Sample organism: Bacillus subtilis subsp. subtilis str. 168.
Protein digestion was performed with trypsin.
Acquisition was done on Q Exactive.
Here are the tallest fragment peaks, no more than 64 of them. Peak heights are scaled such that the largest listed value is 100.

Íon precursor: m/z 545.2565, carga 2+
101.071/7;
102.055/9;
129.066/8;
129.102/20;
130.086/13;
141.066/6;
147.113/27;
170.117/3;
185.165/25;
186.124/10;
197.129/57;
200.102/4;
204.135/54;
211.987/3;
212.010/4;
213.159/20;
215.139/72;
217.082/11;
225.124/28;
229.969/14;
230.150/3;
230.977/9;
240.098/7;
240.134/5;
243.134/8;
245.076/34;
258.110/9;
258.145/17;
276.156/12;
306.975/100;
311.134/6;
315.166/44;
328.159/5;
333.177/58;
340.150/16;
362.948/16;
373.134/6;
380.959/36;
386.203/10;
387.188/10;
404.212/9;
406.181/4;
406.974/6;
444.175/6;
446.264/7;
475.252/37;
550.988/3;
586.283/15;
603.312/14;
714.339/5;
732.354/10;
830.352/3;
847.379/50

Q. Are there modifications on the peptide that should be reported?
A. Negative.

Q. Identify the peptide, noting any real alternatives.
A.
* ELDEQAQEK (99%)

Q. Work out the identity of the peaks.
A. y1 (147.113), y2 (276.156), y3 (404.212), y4 (475.252), y5 (603.312), y6 (732.354), y7 (847.379), b2 (243.134), y1-18 (129.102), y1-17 (130.086), y2-18 (258.145), y3-18 (386.203), y3-17 (387.188), y5-17 (586.283), y6-18 (714.339), y7-17 (830.352), b2-18 (225.124), b3-18 (340.150), a1 (102.055), a2 (215.139), int. DEQ (373.134), int. DEQA (444.175), imm(Q) (101.071)